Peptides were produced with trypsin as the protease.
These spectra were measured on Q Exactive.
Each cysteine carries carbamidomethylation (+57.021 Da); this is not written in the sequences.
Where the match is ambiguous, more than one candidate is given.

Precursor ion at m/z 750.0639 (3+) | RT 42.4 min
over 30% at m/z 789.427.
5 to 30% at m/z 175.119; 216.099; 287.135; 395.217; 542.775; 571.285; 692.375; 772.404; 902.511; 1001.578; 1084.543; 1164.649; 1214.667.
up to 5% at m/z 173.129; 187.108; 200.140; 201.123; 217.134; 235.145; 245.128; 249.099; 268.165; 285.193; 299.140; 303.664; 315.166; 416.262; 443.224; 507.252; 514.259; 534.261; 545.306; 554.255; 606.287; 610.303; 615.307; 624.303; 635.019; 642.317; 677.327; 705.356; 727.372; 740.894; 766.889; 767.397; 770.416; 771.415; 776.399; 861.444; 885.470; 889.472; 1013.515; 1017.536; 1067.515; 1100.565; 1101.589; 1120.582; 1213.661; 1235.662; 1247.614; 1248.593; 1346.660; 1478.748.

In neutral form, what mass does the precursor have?
Computed: 2247.170 Da. Method: (m/z − 1.00728) × 3.

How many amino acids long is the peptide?
20 residues.

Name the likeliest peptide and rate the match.
TNAANVAKDQAYVIPFEQLR
Confidence in the match: very high
Runners-up: nothing close

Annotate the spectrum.
| m/z | ion |
|---|---|
| 175.119 | y1 |
| 416.262 | y3 |
| 545.306 | y4 |
| 692.375 | y5 |
| 789.427 | y6 |
| 395.217 | y6²⁺ |
| 902.511 | y7 |
| 1001.578 | y8 |
| 1164.649 | y9 |
| 1235.662 | y10 |
| 1478.748 | y12 |
| 216.099 | b2 |
| 287.135 | b3 |
| 571.285 | b6 |
| 642.317 | b7 |
| 770.416 | b8 |
| 443.224 | b9²⁺ |
| 1013.515 | b10 |
| 507.252 | b10²⁺ |
| 1084.543 | b11 |
| 542.775 | b11²⁺ |
| 1247.614 | b12 |
| 624.303 | b12²⁺ |
| 1346.660 | b13 |
| 771.415 | y6-H2O |
| 772.404 | y6-NH3 |
| 554.255 | b6-NH3 |
| 1067.515 | b11-NH3 |
| 534.261 | b11-NH3²⁺ |
| 615.307 | b12-H2O²⁺ |
| 200.140 | int. AK |
| 217.134 | int. PF-CO |
| 245.128 | int. PF |
| 315.166 | int. AKD |

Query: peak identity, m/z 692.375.
At m/z 692.375 the ion is y5, which denotes the last 5 residues (FEQLR), charge 1+.

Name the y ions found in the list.
y1, y3, y4, y5, y6, y7, y8, y9, y10 and y12.

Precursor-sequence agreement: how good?
Error +2.3 ppm vs. calculated m/z 750.0622.